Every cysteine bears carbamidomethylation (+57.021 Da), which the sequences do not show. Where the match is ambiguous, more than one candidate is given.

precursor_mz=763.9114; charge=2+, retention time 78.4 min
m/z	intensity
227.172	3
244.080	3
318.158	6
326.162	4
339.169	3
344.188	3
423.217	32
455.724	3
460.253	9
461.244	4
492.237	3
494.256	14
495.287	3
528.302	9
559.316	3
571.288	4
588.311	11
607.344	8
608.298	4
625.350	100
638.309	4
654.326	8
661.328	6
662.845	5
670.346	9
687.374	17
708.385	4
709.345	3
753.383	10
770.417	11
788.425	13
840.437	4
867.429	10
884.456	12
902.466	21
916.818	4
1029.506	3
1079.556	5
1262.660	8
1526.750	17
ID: QLFAQVTNPPIDAI
P(correct): 90%
Modified residues: none; Formula: C70H111N17O21; Calculated monoisotopic mass: 1525.8140 Da; Error: -3.8 ppm; Matched intensity: 61%; Cleavages seen: 6 of 13; Cleavage: one end was not made by the enzyme; Residues whose order the peaks leave open: Q1-A4, P10-I14
Annotation: 625.350 (y6), 902.466 (b8), 687.374 (b6), 494.256 (internal PPIDA), 788.425 (b7), 884.456 (b8-H2O), 770.417 (b7-H2O), 588.311 (b5), 528.302 (y5), 670.346 (b6-NH3), 460.253 (b4), 607.344 (y6-H2O), 1079.556 (b10-NH3), 840.437 (y8), 571.288 (b5-NH3)

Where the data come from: Peptides were produced with trypsin as the protease.